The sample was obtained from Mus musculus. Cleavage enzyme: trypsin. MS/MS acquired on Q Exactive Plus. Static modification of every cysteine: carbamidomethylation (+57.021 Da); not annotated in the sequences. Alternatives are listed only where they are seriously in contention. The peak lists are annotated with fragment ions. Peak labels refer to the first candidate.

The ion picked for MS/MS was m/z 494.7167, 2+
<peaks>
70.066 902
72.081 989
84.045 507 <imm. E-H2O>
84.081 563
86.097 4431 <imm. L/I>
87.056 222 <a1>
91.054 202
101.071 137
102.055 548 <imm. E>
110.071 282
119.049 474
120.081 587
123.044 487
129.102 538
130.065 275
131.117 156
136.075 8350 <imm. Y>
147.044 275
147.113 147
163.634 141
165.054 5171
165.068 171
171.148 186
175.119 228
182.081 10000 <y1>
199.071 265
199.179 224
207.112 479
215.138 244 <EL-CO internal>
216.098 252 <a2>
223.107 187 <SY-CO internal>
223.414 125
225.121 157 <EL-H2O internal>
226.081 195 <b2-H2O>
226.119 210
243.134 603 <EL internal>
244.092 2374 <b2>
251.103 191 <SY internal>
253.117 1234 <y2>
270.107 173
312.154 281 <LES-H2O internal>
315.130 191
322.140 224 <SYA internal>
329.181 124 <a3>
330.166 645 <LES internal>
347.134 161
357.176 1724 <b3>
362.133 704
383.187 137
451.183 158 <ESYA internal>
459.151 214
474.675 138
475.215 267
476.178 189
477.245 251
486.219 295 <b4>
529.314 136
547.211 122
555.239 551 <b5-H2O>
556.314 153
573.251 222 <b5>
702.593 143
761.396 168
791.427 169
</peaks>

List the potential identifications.
NELESYAY (confident)